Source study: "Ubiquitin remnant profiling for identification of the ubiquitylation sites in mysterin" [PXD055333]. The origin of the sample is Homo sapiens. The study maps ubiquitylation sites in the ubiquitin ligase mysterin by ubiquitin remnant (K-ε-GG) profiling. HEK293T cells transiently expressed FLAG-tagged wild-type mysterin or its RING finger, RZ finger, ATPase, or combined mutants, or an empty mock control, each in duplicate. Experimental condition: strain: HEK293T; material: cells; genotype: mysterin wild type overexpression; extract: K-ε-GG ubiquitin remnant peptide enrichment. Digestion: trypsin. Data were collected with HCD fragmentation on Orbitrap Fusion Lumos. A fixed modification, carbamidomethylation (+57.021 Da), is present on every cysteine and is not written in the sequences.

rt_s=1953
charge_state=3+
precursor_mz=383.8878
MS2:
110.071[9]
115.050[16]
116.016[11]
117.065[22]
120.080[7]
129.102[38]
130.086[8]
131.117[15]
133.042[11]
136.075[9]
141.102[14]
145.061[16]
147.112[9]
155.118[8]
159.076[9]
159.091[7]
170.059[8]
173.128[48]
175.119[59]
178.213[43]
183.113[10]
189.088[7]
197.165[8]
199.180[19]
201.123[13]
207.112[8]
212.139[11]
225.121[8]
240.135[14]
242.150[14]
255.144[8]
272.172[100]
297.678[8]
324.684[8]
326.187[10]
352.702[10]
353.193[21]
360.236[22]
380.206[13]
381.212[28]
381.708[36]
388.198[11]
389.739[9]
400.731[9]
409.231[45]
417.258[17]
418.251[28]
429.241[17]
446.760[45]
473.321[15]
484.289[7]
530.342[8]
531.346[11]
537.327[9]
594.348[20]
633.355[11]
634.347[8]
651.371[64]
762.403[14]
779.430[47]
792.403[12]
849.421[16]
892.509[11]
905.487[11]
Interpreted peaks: {"110.07": "immonium H", "117.07": "a2+", "145.06": "b2+", "173.13": "internal-SI-CO", "175.12": "y1+", "183.11": "internal-SI-H2O", "201.12": "internal-SI", "240.14": "b3-H2O+", "242.15": "internal-LQ", "255.14": "y2-NH3+", "272.17": "y2+", "326.19": "y4++", "380.21": "internal-K[+114.0429]H", "381.71": "y5-NH3++", "409.23": "y3+", "446.76": "y6++", "484.29": "internal-LQK[+114.0429]", "633.36": "y4-H2O+", "634.35": "y4-NH3+", "651.37": "y4+", "762.40": "y5-NH3+", "779.43": "y5+", "892.51": "y6+"}
Putative peptide: GSILQK[+114.0429]HPR
How sure: almost certain
Mods: a diglycine remnant of ubiquitin on K6
Intensity explained: 53%
Source protein: Translation initiation factor eIF2B subunit gamma (EIF2B3, Q9NR50)
Residues: 184-192
Order not shown by the fragments: G1-S2